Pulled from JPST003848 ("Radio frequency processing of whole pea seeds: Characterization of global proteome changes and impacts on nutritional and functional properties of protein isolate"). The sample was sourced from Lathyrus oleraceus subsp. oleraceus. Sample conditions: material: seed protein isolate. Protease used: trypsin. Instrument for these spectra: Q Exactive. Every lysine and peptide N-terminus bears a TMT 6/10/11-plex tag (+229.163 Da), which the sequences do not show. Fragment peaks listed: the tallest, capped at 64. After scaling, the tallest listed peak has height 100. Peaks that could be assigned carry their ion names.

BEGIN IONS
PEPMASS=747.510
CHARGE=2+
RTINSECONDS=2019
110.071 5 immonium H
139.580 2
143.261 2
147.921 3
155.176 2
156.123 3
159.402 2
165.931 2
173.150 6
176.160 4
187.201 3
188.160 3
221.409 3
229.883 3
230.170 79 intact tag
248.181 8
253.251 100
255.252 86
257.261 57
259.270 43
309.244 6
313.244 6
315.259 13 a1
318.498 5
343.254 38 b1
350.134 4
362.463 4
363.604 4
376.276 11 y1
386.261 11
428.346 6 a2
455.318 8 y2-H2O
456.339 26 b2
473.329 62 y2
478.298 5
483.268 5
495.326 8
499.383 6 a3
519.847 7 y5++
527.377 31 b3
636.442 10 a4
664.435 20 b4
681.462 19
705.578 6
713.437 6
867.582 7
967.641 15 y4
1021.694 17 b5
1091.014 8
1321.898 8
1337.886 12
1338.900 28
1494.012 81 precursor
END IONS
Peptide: LLAHKPK
How sure: confident
Elemental formula: C62[13C]12H127N14[15N]3O14 | Theoretical neutral mass: 1493.0062 Da | Backbone bonds with an ion: 6 of 6 | Measured neutral mass: 1493.005 Da | Order not shown by the fragments: none